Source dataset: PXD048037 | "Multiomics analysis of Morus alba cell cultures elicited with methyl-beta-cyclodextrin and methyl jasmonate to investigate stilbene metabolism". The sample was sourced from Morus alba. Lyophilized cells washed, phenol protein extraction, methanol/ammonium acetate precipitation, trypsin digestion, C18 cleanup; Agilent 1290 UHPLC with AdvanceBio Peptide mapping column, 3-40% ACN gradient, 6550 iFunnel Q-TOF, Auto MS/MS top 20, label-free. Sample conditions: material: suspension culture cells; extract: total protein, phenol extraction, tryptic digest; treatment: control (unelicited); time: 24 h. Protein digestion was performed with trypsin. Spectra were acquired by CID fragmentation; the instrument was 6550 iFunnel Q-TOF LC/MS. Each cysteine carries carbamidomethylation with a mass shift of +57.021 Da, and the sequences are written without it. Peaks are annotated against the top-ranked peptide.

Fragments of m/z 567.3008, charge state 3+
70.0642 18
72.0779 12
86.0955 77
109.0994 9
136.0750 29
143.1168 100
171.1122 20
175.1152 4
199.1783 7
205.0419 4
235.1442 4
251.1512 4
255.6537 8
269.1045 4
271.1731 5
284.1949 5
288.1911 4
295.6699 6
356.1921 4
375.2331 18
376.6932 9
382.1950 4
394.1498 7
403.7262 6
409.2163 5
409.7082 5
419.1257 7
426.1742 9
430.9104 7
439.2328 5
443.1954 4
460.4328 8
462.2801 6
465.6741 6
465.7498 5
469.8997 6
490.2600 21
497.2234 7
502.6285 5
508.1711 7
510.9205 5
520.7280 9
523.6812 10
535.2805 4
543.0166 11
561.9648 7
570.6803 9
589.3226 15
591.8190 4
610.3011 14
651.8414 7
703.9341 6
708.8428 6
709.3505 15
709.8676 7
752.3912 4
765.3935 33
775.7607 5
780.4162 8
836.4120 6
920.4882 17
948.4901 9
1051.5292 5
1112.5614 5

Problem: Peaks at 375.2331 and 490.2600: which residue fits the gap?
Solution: A residue mass of 115.0269, that of aspartate (D), matches the observed gap of 115.0269.

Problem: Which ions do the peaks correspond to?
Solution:
| m/z | ion |
|---|---|
| 143.1168 | a2 |
| 86.0955 | Imm-L/I |
| 765.3935 | y13++ |
| 136.0750 | Imm-Y |
| 490.2600 | y4 |
| 171.1122 | b2 |
| 375.2331 | y3 |
| 70.0642 | Imm-P |
| 920.4882 | y8 |
| 589.3226 | y5 |
| 72.0779 | Imm-V |
| 948.4901 | b9 |
| 376.6932 | y6++ |
| 780.4162 | b7 |
| 708.8428 | y12++ |
| 284.1949 | b3 |
| 465.7498 | b9-H2O++ |
| 1051.5292 | y9 |
| 271.1731 | y2-NH3 |
| 439.2328 | b8++ |
| 251.1512 | internal IH |
| 269.1045 | internal HM |
| 752.3912 | y6 |

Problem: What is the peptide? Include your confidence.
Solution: GLLDIHMPAYVDSIR, 99%